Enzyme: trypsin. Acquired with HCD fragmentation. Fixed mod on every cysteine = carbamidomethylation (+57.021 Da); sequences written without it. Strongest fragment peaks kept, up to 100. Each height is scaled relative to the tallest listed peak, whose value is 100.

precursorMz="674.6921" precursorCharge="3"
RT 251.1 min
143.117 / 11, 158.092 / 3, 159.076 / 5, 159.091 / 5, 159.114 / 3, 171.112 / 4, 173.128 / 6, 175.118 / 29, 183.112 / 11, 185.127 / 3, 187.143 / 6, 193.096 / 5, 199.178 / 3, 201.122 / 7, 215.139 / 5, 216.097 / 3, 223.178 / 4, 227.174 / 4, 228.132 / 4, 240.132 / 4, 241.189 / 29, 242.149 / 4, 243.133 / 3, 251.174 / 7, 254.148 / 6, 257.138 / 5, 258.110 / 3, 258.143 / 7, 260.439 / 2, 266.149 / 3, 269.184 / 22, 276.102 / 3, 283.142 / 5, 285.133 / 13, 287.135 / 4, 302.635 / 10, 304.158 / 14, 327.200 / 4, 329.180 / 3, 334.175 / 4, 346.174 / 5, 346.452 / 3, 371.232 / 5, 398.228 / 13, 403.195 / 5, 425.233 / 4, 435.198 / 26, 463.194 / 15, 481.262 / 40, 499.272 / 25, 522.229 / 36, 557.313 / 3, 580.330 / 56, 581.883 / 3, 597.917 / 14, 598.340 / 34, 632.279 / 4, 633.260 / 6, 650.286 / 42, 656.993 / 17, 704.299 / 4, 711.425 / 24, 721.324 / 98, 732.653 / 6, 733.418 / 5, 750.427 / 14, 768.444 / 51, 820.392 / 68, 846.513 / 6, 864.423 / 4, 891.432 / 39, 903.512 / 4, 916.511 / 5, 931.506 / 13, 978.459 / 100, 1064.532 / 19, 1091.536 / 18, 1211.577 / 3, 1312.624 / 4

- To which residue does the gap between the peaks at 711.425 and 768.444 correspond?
  Taking the difference yields 57.019, in agreement with glycine (G), residue mass 57.021.

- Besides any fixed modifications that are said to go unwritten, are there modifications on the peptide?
  Yes, the peptide bears acetylation on the N-terminus.

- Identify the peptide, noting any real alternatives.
  * [Acetyl]-LLETVLGYISAVAQSMER - 0.99

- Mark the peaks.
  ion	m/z
internal-LG-CO	143.117
y1-NH3	158.092
internal-SA	159.076
internal-LG	171.112
internal-TV-CO	173.128
y1	175.118
internal-TV-H2O	183.112
internal-TV	201.122
internal-LE-CO	215.139
internal-QS	216.097
internal-SAV-H2O	240.132
a2	241.189
internal-AVA	242.149
internal-LE	243.133
b2-H2O	251.174
internal-SAV	258.143
b2	269.184
y2-NH3	287.135
y2	304.158
internal-SAVA	329.180
internal-LGY	334.175
b3	398.228
y3	435.198
b4-H2O	481.262
b4	499.272
y4	522.229
b5-H2O	580.330
b5	598.340
y5-H2O	632.279
y5-NH3	633.260
y5	650.286
y6-NH3	704.299
b6	711.425
y6	721.324
b7-H2O	750.427
b7	768.444
y7	820.392
y8	891.432
a8	903.512
b8	931.506
y9	978.459
y10	1091.536

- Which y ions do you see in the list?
  y1, y2, y3, y4, y5, y6, y7, y8, y9 and y10.